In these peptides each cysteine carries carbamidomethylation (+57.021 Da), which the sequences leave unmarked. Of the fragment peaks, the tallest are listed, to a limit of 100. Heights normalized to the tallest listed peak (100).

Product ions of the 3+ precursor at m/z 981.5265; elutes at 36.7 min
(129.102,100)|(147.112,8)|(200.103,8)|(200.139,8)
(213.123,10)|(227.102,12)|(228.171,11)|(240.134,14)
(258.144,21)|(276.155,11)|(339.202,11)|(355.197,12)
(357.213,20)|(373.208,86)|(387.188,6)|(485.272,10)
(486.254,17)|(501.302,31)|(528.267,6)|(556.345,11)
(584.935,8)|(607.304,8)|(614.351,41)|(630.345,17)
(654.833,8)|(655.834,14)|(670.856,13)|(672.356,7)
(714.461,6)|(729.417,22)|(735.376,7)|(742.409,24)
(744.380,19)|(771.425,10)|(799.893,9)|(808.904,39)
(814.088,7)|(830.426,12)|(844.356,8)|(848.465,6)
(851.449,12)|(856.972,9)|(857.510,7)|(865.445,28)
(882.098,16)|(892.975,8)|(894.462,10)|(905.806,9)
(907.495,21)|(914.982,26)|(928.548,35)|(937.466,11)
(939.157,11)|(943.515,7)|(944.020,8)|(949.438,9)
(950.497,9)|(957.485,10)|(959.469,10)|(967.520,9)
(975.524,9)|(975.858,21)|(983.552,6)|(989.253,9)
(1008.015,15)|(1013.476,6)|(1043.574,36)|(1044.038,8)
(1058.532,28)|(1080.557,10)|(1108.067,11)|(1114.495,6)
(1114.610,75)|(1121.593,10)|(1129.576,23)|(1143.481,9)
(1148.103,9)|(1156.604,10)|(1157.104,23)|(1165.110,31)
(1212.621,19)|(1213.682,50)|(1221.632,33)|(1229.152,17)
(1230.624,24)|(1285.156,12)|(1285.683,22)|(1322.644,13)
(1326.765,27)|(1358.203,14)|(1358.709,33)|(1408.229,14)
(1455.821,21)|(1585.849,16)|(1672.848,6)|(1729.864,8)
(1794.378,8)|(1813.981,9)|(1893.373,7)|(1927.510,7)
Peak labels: 147.112 (y1), 276.155 (y2), 373.208 (y3), 501.302 (y4), 630.345 (y5), 729.417 (y6), 857.510 (y7), 928.548 (y8), 1043.574 (y9), 1114.610 (y10), 1213.682 (y11), 1326.765 (y12), 1455.821 (y13), 856.972 (y15 2+), 1813.981 (y16), 907.495 (y16 2+), 1121.593 (y20 2+), 1165.110 (y21 2+), 1229.152 (y22 2+), 1358.203 (y24 2+), 905.806 (y24 3+), 228.171 (b2), 357.213 (b3), 486.254 (b4), 614.351 (b5), 830.426 (b7), 959.469 (b8), 1058.532 (b9), 1129.576 (b10), 1230.624 (b11), 1358.709 (b12), 744.380 (b13 2+), 808.904 (b14 2+), 1729.864 (b15), 865.445 (b15 2+), 914.982 (b16 2+), 950.497 (b17 2+), 1008.015 (b18 2+), 1157.104 (b21 2+), 1221.632 (b22 2+), 1285.683 (b23 2+), 129.102 (y1-H2O), 258.144 (y2-H2O), 355.197 (y3-H2O), 848.465 (y15-NH3 2+), 983.552 (y18-H2O 2+), 1156.604 (y21-NH3 2+), 1285.156 (y23-NH3 2+), 339.202 (b3-H2O), 1212.621 (b11-H2O), 607.304 (b11-NH3 2+), 670.856 (b12-H2O 2+), 735.376 (b13-H2O 2+), 799.893 (b14-H2O 2+), 1148.103 (b21-H2O 2+), 975.524 (precursor-H2O 3+), 975.858 (precursor-NH3 3+), 200.139 (internal-AK), 227.102 (internal-PE), 387.188 (internal-EEK)
Hits:
1. KVEEKSEEVATKEELVADAKVEKPEK, probability 0.99
Elemental formula: C127H216N32O47
Calculated mass: 2941.5496 Da
Explained intensity: 77%
Protein match: Neurofilament medium polypeptide (NEFM, P07197)
Measured neutral mass: 2941.558 Da

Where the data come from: The sample material stems from Homo sapiens. Sample details: clinical group: histologically normal; time: adult; material: frontal cortex; extract: basic reversed-phase peptide fractionation; method: basic reversed-phase fractionation, LTQ Orbitrap Elite; fraction: 04. For digestion, trypsin was used. Fragmentation: HCD.